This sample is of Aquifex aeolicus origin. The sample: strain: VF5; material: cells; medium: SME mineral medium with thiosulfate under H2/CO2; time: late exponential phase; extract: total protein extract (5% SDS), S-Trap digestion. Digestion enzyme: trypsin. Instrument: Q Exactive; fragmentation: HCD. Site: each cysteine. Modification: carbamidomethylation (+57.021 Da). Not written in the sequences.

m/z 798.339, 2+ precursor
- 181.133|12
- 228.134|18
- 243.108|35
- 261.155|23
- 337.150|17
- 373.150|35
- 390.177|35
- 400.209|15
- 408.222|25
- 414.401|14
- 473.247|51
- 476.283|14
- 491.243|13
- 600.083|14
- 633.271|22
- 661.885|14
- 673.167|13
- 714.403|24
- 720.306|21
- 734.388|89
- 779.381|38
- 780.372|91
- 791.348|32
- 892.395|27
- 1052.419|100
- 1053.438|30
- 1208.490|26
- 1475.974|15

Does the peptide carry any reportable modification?
No, none to report.

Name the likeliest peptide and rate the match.
#1 LNCGVCTASCPSNR (0.99)

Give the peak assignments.
| m/z | ion |
|---|---|
| 228.13 | b2 |
| 473.25 | y4 |
| 633.27 | y5 |
| 720.31 | y6 |
| 791.35 | y7 |
| 892.40 | y8 |
| 1052.42 | y9 |

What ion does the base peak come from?
The ion observed at m/z 1052.419 is y9. It represents the last 9 residues (CTASCPSNR), charge 1+.

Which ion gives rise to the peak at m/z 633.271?
The peak at m/z 633.271 comes from y5, that is, the last 5 residues (CPSNR), charge 1+.

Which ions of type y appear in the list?
y4, y5, y6, y7, y8 and y9.

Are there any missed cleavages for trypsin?
Missed sites: 0.